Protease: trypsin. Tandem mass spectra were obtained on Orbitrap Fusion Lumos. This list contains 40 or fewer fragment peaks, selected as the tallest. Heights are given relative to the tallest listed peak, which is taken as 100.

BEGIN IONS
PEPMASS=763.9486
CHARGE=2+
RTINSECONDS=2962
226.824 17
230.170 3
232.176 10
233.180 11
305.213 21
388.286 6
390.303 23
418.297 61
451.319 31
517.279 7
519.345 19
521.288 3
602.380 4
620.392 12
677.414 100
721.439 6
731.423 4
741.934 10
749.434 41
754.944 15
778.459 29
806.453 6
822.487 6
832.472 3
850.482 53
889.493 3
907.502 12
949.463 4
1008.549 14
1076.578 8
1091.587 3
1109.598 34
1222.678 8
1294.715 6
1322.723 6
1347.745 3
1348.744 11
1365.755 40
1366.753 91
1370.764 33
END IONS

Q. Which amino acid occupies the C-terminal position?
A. Residue: lysine (K).

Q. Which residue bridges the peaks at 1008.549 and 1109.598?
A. A residue mass of 101.048, that of threonine (T), matches the observed gap of 101.049.

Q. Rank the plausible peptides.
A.
#1 [+304.2071]-ITTETPEK[+304.2071]: confident, 99%

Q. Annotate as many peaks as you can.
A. 677.414 -> y3 | 418.297 -> b1 | 850.482 -> b5 | 749.434 -> b4 | 1109.598 -> y7 | 451.319 -> y1 | 778.459 -> y4 | 390.303 -> a1 | 305.213 -> cleaved tag | 519.345 -> b2 | 754.944 -> p-H2O^2 | 1008.549 -> y6 | 620.392 -> b3 | 907.502 -> y5 | 1076.578 -> b7 | 721.439 -> a4 | 822.487 -> a5 | 602.380 -> b3-H2O | 731.423 -> b4-H2O | 832.472 -> b5-H2O | 1091.587 -> y7-H2O | 889.493 -> y5-H2O

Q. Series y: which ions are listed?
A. y1, y3, y4, y5, y6 and y7.

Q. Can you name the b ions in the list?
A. b1, b2, b3, b4, b5 and b7.

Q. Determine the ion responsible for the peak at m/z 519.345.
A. m/z: 519.345 | Ion: b2 | Description: the first 2 residues (IT), charge 1+

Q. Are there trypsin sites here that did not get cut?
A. It has none.